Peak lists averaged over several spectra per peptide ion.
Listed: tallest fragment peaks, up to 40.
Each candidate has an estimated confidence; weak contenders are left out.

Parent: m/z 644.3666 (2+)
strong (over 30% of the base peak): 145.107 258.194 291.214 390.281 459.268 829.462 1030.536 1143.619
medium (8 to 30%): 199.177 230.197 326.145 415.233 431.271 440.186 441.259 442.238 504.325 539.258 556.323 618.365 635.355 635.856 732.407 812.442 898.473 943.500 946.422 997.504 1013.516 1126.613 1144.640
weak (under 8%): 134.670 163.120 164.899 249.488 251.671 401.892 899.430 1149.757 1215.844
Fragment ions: 291.21 = y1 | 390.28 = y2 | 504.33 = y3 | 618.37 = y4 | 732.41 = y5 | 829.46 = y6 | 415.23 = y6 2+ | 943.50 = y7 | 1030.54 = y8 | 258.19 = b1 | 459.27 = b3 | 556.32 = b4 | 997.50 = b8 | 812.44 = y6-NH3 | 1013.52 = y8-NH3 | 441.26 = b3-H2O | 442.24 = b3-NH3 | 230.20 = a1 | 431.27 = a3 | 635.36 = p-H2O 2+ | 635.86 = p-NH3 2+ | 326.15 = internal NPN | 440.19 = internal NPNN | 539.26 = internal PNNNV | 145.11 = whole tag
Top candidate: (+144.10)-LSNPNNNVK(+144.10) - firm, 99%
Modifications: an iTRAQ 4-plex tag on the N-terminus and an iTRAQ 4-plex tag on K9
Cleavages seen: 8 of 8
Residues the ladder does not order: none

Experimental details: Material from Plasmodium falciparum was analysed. Ions fragmented via HCD.